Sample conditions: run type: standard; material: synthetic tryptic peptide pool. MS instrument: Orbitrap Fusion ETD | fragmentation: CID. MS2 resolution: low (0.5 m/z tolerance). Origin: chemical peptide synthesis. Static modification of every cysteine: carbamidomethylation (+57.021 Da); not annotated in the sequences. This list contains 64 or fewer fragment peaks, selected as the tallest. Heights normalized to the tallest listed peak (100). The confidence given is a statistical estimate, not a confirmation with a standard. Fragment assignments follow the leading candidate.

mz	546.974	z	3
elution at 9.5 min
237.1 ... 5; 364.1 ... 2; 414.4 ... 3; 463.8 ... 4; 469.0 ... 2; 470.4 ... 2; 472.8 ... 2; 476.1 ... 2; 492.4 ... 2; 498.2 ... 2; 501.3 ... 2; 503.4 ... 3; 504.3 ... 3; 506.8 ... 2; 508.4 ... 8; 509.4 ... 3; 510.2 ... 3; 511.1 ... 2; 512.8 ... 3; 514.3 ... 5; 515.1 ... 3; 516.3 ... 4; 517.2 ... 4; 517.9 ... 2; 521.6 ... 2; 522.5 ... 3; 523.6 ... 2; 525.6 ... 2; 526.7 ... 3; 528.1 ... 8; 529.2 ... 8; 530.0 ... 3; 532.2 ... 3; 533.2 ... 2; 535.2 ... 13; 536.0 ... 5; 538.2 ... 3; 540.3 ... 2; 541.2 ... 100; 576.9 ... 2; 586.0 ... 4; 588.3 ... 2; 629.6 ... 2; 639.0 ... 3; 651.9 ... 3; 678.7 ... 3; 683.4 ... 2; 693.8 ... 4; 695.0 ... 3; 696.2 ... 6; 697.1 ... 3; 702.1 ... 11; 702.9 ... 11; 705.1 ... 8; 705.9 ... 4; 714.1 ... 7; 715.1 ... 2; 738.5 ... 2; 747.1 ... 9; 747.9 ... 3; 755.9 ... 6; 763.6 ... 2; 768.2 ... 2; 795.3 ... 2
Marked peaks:
541.2: precursor-H2O(3+)
705.1: y11-H2O(2+)
747.1: b12(2+)
Proposed sequence: IVQKHHQEEIIHK
Estimated probability: 99%
Formula: C73H119N23O20
Intensity explained: 35%
Peptide ends: one end was not made by the enzyme
Stretches of unproven order: I1-H12